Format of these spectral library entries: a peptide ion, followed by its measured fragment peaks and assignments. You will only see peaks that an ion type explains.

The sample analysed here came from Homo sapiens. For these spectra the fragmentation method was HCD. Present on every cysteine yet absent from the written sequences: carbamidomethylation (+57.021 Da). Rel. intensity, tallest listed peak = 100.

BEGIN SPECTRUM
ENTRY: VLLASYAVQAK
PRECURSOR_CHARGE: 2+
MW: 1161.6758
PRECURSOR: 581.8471
M/Z|rel_int|assignment
129.103|13|y1-H2O
130.087|8|y1-NH3
136.076|5|imm. Y
147.114|7|y1
157.134|10|internal-LA-CO
171.113|3|internal-AV
185.130|8|internal-LA
185.166|100|a2
199.181|8|internal-LL-CO
200.103|4|internal-QA
201.125|2|y2-NH3
213.161|82|b2
218.151|8|y2
223.108|5|internal-SY-CO
227.176|8|internal-LL
228.135|4|internal-VQ
251.104|5|internal-SY
272.162|2|internal-LAS
298.214|2|internal-LLA
299.173|8|internal-AVQ
304.130|8|internal-ASY-H2O
322.142|13|internal-ASY
326.245|13|b3
328.200|13|y3-H2O
329.183|14|y3-NH3
346.210|15|y3
370.212|2|internal-AVQA
393.175|6|internal-ASYA
421.211|4|internal-SYAV
445.282|19|y4
516.319|21|y5
679.382|18|y6
766.413|51|y7
819.437|5|y8-H2O
837.450|36|y8
932.530|3|y9-H2O
950.535|43|y9
1063.620|2|y10
END SPECTRUM
Certainty: 99%